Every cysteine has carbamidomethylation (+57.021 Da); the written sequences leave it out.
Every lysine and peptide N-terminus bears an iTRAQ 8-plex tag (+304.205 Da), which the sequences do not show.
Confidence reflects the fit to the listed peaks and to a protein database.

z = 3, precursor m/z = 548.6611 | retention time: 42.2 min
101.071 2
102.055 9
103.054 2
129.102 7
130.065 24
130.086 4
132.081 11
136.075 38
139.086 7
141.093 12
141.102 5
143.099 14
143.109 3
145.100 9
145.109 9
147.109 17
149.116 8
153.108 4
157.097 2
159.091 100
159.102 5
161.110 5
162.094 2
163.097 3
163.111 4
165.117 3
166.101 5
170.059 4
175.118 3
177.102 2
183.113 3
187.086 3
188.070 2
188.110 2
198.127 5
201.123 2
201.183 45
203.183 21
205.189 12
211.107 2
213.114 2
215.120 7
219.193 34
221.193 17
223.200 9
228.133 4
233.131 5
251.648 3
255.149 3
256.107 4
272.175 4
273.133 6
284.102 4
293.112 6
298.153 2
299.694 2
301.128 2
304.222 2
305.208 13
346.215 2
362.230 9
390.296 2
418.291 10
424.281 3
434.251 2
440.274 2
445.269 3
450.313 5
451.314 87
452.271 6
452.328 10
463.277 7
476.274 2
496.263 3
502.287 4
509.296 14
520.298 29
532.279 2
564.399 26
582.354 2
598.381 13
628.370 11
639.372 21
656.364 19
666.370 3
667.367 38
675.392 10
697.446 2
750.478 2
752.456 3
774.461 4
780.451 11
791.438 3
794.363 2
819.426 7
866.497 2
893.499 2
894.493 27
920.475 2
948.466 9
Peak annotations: 451.314 -> y(1), 564.399 -> y(2), 750.478 -> y(3), 362.230 -> b(1), 463.277 -> b(2), 520.298 -> b(3), 667.367 -> b(4), 780.451 -> b(5), 894.493 -> b(6), 445.269 -> b(2)-H2O, 502.287 -> b(3)-H2O, 639.372 -> a(4), 752.456 -> a(5), 866.497 -> a(6), 159.091 -> imm W, 305.208 -> tag ion
Ranked matches: {"GTGFLNWLK": "99%"}
PTMs: only the fixed ones; Elemental formula: C64[13C]14H122N18[15N]2O18; Matched intensity: 39%; Bond coverage: 8 of 8; Protein: Uncharacterized protein (MAE_18630, B0JWK5); Neutral mass: 1642.961 Da; Residues the ladder does not order: none

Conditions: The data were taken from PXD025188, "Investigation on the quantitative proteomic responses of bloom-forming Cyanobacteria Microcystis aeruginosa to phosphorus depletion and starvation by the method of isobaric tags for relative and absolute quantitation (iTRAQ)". The biological source of the sample is Microcystis aeruginosa. Enzyme: trypsin. Mass spectrometer: Q Exactive HF. Fragmentation method: HCD.